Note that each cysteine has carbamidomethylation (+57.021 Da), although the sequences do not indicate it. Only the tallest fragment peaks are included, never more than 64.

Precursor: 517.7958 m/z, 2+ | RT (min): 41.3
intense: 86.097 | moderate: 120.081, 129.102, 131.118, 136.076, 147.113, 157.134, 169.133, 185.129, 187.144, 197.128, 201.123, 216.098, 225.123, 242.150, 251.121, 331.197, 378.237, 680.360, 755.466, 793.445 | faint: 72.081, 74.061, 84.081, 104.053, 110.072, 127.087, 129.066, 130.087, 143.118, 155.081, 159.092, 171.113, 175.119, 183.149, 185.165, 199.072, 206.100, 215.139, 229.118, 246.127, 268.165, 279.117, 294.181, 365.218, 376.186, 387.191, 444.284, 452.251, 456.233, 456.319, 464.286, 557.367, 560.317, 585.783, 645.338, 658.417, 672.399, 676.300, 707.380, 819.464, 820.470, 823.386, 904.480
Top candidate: LQLSEVAFK
Match confidence: 0.99
Modified residues: none
Monoisotopic mass: 1033.5808 Da
Share of listed intensity explained: 39%
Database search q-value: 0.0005
Protein match: Myosin light chain kinase, smooth muscle (PSYICH_LOCUS3362, A0A9P0G9M1)
Organism: Psylliodes chrysocephalus
Observed mass: 1033.577 Da
Stretches of unproven order: L1-Q2, S4-E5
Assignments: y1 (147.11), y2 (294.18), y3 (365.22), y4 (464.29), y6 (680.36), y7 (793.45), b2 (242.15), y1-H2O (129.10), y1-NH3 (130.09), y8-NH3 (904.48), y8-H2O 2+ (452.25), b2-NH3 (225.12), imm V (72.08), imm K-NH3 (84.08), imm L/I (86.10), imm F (120.08)

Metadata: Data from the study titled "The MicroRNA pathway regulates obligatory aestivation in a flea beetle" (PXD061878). organism=Psylliodes chrysocephalus. Sample details: material: whole body, adult females (pool of 4). Digestion protease: trypsin. Acquisition details: instrument Q Exactive, fragmentation HCD.